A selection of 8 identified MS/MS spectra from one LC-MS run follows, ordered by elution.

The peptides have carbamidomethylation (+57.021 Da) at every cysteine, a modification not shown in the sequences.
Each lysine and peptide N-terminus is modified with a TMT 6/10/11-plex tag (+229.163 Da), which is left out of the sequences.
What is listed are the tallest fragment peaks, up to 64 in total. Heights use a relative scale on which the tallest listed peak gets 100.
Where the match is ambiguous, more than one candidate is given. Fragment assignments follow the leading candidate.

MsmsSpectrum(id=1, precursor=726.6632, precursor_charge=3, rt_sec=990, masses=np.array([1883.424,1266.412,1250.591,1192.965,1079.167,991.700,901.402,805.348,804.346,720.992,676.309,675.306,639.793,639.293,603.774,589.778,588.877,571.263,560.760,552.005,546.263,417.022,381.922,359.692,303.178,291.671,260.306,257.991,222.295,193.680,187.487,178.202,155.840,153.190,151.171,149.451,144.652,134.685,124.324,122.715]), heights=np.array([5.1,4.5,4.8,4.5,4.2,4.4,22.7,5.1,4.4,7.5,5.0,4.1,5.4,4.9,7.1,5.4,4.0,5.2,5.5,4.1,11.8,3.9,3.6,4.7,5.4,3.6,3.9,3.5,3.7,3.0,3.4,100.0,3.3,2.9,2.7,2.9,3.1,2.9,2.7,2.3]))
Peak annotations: 303.18 -> y3, 546.26 -> y6, 603.77 -> b9++, 639.29 -> b10++, 639.79 -> b10++ isotope, 675.31 -> y7, 720.99 -> p-NH3+++, 804.35 -> y8, 901.40 -> y9
Proposed sequence: RESDESGESAPEEGGEGAR
Estimated confidence: highly likely, 90%
Modifications: only the fixed ones
Molecular formula: C82[13C]4H137N26[15N]O39
Protein match: Autophagy-related protein 9A (Atg9a, Q68FE2)
Measured neutral mass: 2176.968 Da
Residues the ladder does not order: R1-S9, G14-E16, G17-R19

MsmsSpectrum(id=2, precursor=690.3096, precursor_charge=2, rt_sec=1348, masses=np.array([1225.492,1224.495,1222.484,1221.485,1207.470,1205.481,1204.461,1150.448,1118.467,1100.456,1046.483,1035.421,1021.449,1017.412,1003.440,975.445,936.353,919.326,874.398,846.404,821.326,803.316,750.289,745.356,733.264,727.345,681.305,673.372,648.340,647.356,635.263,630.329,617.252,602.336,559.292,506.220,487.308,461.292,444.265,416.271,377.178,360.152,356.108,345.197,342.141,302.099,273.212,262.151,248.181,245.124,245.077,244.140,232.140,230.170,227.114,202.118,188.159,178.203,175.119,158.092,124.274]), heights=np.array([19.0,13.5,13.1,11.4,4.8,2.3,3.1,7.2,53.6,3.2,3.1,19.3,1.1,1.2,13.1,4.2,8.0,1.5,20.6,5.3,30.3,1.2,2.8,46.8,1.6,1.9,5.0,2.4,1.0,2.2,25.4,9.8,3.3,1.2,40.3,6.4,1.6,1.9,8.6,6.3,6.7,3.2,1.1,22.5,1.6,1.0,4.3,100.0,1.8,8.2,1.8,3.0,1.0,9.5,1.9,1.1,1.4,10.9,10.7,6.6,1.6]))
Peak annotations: 158.09 -> y1-NH3, 175.12 -> y1, 230.17 -> whole tag, 244.14 -> y2-H2O, 245.08 -> int DE, 245.12 -> y2-NH3, 262.15 -> y2, 302.10 -> int DAD, 345.20 -> b1, 360.15 -> y3-NH3, 377.18 -> y3, 416.27 -> a2, 444.27 -> b2, 506.22 -> y4, 559.29 -> b3, 602.34 -> a4, 617.25 -> y5-H2O, 630.33 -> b4, 635.26 -> y5, 681.31 -> p-H2O++, 727.35 -> b5-H2O, 733.26 -> y6-NH3, 745.36 -> b5, 750.29 -> y6, 803.32 -> y7-H2O, 821.33 -> y7, 846.40 -> a6, 874.40 -> b6, 919.33 -> y8-NH3, 936.35 -> y8, 975.45 -> a7, 1003.44 -> b7, 1017.41 -> y9-H2O, 1035.42 -> y9, 1100.46 -> b8-H2O, 1118.47 -> b8
Proposed sequence: DVDADEEDSR
Estimated confidence: almost certain, 99%
Modifications: only the fixed ones
Molecular formula: C51[13C]4H87N14[15N]O26
Protein match: Eukaryotic translation initiation factor 2 subunit 2 (Eif2s2, Q99L45)
Measured neutral mass: 1378.605 Da
Residues the ladder does not order: none

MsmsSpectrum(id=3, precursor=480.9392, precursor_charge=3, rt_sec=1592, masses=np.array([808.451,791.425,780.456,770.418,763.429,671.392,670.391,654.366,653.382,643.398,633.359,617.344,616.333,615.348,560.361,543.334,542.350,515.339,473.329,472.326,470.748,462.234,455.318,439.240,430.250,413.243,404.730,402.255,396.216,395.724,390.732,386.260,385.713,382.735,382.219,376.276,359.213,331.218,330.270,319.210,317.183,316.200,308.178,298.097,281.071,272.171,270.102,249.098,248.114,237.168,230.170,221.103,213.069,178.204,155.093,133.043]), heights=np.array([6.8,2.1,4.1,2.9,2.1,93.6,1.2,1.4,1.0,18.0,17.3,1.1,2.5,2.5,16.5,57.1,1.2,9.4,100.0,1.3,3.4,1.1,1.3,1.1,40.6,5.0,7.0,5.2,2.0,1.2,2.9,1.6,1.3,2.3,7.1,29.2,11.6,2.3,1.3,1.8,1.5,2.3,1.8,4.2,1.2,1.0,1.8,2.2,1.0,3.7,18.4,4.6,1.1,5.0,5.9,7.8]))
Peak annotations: 133.04 -> imm. C(cam), 230.17 -> whole tag, 237.17 -> y2++, 270.10 -> int HC-CO, 298.10 -> int HC, 317.18 -> y3++, 331.22 -> a1, 359.21 -> b1, 376.28 -> y1, 385.71 -> y4++, 395.72 -> b5-H2O++, 396.22 -> b5-NH3++, 402.26 -> a2, 404.73 -> b5++, 430.25 -> b2, 455.32 -> y2-H2O, 473.33 -> y2, 515.34 -> a3, 543.33 -> b3, 615.35 -> y3-H2O, 616.33 -> y3-NH3, 633.36 -> y3, 643.40 -> a4, 653.38 -> b4-H2O, 654.37 -> b4-NH3, 671.39 -> b4, 770.42 -> y4, 780.46 -> a5, 791.43 -> b5-NH3, 808.45 -> b5
Proposed sequence: EALQHCPK
Estimated confidence: almost certain, 99%
Modifications: only the fixed ones
Molecular formula: C57[13C]8H107N15[15N]2O17S
Protein match: Alanine--glyoxylate aminotransferase (Agxt, O35423)
Measured neutral mass: 1439.796 Da
Residues the ladder does not order: none

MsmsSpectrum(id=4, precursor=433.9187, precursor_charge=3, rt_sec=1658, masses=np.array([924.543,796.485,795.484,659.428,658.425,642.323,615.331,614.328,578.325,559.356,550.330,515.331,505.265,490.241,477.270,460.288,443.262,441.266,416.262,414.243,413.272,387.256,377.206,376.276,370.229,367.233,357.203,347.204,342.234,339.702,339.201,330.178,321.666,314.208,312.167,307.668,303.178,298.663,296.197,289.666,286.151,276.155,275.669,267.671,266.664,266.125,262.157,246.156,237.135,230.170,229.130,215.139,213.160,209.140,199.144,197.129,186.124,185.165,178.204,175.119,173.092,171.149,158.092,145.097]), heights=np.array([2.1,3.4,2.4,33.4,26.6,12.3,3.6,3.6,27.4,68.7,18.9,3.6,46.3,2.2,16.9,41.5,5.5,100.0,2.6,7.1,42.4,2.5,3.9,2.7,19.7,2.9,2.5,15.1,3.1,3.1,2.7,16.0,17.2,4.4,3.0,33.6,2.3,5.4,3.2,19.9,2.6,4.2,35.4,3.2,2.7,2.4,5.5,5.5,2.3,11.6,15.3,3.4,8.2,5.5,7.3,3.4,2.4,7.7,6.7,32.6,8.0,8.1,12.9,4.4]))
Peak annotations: 145.10 -> int TA-CO, 158.09 -> y1-NH3, 171.15 -> int VV-CO, 173.09 -> int TA, 175.12 -> y1, 185.17 -> int VL-CO, 197.13 -> int LT-H2O, 199.14 -> int VV, 209.14 -> int HV-CO, 213.16 -> int VL, 215.14 -> int LT, 229.13 -> y2-NH3, 230.17 -> whole tag, 237.14 -> int HV, 246.16 -> y2, 266.13 -> int GAH, 296.20 -> int VLT-H2O, 314.21 -> int VLT, 321.67 -> b4++, 330.18 -> y3-NH3, 347.20 -> y3, 370.23 -> b2-CH4SO, 377.21 -> b1, 441.27 -> b3-CH4SO, 443.26 -> y4-NH3, 460.29 -> y4, 505.27 -> b3, 559.36 -> y5, 578.33 -> b4-CH4SO, 614.33 -> a4, 642.32 -> b4, 658.43 -> y6, 795.48 -> y7
Proposed sequence: M(+15.99)GAHVVLTAR
Estimated confidence: almost certain, 99%
Modifications: oxidation on M1
Molecular formula: C53[13C]4H99N16[15N]O15S
Protein match: 11-beta-hydroxysteroid dehydrogenase 1 (Hsd11b1, P50172)
Measured neutral mass: 1298.734 Da
Residues the ladder does not order: G2-A3

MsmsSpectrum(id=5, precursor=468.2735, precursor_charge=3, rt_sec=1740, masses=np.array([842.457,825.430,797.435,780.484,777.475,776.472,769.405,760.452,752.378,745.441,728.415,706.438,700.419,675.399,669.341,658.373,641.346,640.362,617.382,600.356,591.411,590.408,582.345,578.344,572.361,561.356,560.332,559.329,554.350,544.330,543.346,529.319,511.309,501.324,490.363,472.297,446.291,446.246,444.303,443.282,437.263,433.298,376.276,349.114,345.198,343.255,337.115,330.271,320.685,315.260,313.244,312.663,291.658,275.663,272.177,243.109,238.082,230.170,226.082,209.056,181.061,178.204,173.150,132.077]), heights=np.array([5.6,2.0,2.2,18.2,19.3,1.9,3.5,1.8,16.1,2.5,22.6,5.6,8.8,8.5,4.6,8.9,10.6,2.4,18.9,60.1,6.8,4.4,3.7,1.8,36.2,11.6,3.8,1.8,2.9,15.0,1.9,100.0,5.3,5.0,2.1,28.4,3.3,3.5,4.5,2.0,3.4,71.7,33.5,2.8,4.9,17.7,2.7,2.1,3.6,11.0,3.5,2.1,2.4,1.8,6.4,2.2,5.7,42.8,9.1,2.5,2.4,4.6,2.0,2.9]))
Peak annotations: 230.17 -> whole tag, 243.11 -> int QN, 315.26 -> a1, 343.26 -> b1, 376.28 -> y1, 433.30 -> y2, 444.30 -> a2, 472.30 -> b2, 501.32 -> a3, 511.31 -> b3-H2O, 529.32 -> b3, 543.35 -> y3-H2O, 544.33 -> y3-NH3, 561.36 -> y3, 572.36 -> a4, 582.35 -> b4-H2O, 600.36 -> b4, 658.37 -> y4-NH3, 675.40 -> y4, 700.42 -> a5, 728.42 -> b5, 825.43 -> b6-NH3, 842.46 -> b6
Proposed sequence: IEGAQNQGK
Estimated confidence: almost certain, 99%
Modifications: only the fixed ones
Molecular formula: C54[13C]8H105N15[15N]2O19
Protein match: Ribosome-binding protein 1 (Rrbp1, Q99PL5)
Measured neutral mass: 1401.799 Da
Residues the ladder does not order: none

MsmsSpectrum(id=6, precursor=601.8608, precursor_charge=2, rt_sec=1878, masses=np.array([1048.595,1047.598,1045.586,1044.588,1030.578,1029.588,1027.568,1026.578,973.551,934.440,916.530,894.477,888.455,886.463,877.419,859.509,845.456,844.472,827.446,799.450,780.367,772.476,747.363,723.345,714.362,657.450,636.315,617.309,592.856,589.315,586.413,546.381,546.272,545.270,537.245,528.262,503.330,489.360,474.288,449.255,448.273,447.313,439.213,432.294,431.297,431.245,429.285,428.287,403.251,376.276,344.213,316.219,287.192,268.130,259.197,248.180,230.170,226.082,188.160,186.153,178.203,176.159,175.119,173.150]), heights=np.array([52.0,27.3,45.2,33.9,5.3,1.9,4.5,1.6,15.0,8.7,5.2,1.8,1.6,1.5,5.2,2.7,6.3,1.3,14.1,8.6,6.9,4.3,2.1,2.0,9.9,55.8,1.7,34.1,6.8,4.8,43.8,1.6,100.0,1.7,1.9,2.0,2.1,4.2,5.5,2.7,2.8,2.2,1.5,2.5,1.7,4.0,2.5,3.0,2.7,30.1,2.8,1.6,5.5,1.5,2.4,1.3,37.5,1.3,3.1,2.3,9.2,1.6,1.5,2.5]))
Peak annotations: 230.17 -> whole tag, 259.20 -> a1, 287.19 -> b1, 316.22 -> a2, 344.21 -> b2, 376.28 -> y1, 403.25 -> a3, 431.25 -> b3, 489.36 -> y2, 528.26 -> b4-H2O, 546.27 -> b4, 586.41 -> y3, 589.32 -> a5, 592.86 -> p-H2O++, 617.31 -> b5, 657.45 -> y4, 714.36 -> b6, 772.48 -> y5, 799.45 -> a7, 827.45 -> b7, 859.51 -> y6, 916.53 -> y7
Proposed sequence: GGSDAPLK
Estimated confidence: almost certain, 99%
Modifications: only the fixed ones
Molecular formula: C47[13C]8H93N11[15N]2O16
Protein match: Probable gluconokinase (Idnk, Q8R0J8)
Measured neutral mass: 1201.707 Da
Residues the ladder does not order: none

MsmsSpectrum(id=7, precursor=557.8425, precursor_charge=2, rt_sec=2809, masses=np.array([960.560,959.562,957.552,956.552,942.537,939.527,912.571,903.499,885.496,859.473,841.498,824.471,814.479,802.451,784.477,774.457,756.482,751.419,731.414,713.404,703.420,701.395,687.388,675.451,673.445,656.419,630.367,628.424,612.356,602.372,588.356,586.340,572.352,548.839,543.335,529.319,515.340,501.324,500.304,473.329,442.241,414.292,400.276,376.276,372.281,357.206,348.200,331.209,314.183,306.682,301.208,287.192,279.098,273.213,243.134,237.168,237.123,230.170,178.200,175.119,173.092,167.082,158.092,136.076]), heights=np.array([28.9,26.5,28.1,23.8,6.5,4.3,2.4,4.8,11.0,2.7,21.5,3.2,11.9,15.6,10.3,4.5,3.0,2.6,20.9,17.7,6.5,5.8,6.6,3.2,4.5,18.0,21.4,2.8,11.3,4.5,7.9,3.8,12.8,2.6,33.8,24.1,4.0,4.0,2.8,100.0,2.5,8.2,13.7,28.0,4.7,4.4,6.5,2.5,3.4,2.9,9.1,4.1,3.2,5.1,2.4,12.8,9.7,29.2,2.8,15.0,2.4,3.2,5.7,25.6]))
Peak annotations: 158.09 -> y1-NH3, 175.12 -> y1, 230.17 -> whole tag, 273.21 -> a1, 301.21 -> b1, 314.18 -> y3-NH3, 331.21 -> y3, 414.29 -> b2, 442.24 -> y4-NH3, 515.34 -> a3, 543.34 -> b3, 548.84 -> p-H2O++, 572.35 -> y5, 628.42 -> a4, 656.42 -> b4, 701.40 -> y6, 756.48 -> a5, 784.48 -> b5, 814.48 -> y7, 824.47 -> b6-NH3, 841.50 -> b6
Proposed sequence: ALELQGVR
Estimated confidence: almost certain, 99%
Modifications: only the fixed ones
Molecular formula: C46[13C]4H88N13[15N]O14
Protein match: Tetratricopeptide repeat protein 36 (Ttc36, Q8VBW8)
Measured neutral mass: 1113.670 Da
Residues the ladder does not order: none

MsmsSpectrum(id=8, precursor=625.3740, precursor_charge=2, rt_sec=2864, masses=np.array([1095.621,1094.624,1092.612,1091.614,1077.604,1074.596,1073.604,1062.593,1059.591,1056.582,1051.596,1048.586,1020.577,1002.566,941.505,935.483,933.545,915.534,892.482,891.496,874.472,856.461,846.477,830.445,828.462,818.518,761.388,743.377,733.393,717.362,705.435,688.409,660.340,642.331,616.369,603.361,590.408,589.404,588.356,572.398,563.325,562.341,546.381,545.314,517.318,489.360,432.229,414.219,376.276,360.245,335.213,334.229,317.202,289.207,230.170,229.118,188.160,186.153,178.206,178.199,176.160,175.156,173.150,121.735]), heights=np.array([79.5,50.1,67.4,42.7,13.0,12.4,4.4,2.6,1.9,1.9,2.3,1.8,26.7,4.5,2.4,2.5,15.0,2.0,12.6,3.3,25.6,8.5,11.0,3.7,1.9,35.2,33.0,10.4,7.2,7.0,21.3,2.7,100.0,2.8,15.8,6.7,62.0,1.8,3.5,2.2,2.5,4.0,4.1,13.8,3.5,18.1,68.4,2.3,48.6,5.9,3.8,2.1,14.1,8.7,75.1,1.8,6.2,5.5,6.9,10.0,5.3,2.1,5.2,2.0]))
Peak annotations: 229.12 -> int DL, 230.17 -> whole tag, 289.21 -> a1, 317.20 -> b1, 376.28 -> y1, 414.22 -> b2-H2O, 432.23 -> b2, 489.36 -> y2, 517.32 -> a3, 545.31 -> b3, 572.40 -> y3-H2O, 590.41 -> y3, 616.37 -> p-H2O++, 642.33 -> b4-H2O, 660.34 -> b4, 688.41 -> y4-NH3, 705.44 -> y4, 733.39 -> a5, 743.38 -> b5-H2O, 761.39 -> b5, 818.52 -> y5, 846.48 -> a6, 856.46 -> b6-H2O, 874.47 -> b6, 915.53 -> y6-H2O, 933.55 -> y6
Proposed sequence: SDLDTLK
Estimated confidence: almost certain, 99%
Modifications: only the fixed ones
Molecular formula: C49[13C]8H98N10[15N]2O18
Measured neutral mass: 1248.733 Da
Residues the ladder does not order: none

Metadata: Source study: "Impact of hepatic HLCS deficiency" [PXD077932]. In terms of species, the sample is from Mus musculus. Sample details: run type: fraction series; material: liver; genotype: Hlcs floxed; time: 24 h fasted; tmt mix: eGFP-injected control and iCre-injected Hlcs liver knockout; fraction: 13. Protease: trypsin. Peptides were fragmented with HCD and the spectra were recorded on Orbitrap Fusion Lumos.